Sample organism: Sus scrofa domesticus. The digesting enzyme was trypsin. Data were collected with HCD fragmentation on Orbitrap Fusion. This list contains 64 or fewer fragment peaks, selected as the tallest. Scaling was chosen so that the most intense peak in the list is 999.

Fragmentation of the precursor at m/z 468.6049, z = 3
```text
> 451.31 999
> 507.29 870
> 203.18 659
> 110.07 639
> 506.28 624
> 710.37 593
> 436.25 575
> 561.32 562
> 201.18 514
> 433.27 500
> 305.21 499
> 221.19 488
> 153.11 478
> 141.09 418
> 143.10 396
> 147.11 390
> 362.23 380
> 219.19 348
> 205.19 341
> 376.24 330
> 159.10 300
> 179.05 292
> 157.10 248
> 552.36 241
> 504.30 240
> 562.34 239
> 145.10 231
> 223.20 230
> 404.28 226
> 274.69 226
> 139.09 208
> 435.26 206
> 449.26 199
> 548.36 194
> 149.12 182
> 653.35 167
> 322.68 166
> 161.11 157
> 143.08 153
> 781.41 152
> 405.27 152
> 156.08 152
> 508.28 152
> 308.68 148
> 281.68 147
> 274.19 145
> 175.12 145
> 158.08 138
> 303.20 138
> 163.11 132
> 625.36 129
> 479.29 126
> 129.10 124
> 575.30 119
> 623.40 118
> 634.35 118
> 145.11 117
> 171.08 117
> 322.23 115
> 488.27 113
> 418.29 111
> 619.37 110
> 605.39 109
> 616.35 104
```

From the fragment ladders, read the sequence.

The precursor is at m/z 468.6049, its charge is 3+, and its neutral mass is 1402.793 Da.

y ladder as read from the C-terminus, with water plus a proton (19.018) as the base:
y1 451.31: +432.29 = K(+304.21)
y2 552.36: +101.05 = T
y3 623.40: +71.04 = A
From the final y ion to the whole peptide (MH+): 780.40 = an open gap

Reading the b ions from the N-terminus, with a proton (1.007) as the start:
b1 362.23: +361.22 = G with the terminal +304.21
b2 449.26: +87.03 = S
b3 506.28: +57.02 = G
b4 653.35: +147.07 = F
b5 710.37: +57.02 = G
b6 781.41: +71.04 = A
Between the last b ion and the whole peptide (MH+ - H2O): 604.38 = an open gap

Calculated mass 1402.803 Da; matched peptide [iTRAQ8plex]-GSGFGAATK[iTRAQ8plex].

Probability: 0.99
Identified fragments: 451.31 (y1), 506.28 (b3), 710.37 (b5), 362.23 (b1), 552.36 (y2), 449.26 (b2), 653.35 (b4), 781.41 (b6), 303.20 (y3-H2O++), 625.36 (a4), 623.40 (y3), 488.27 (b3-H2O), 605.39 (y3-H2O)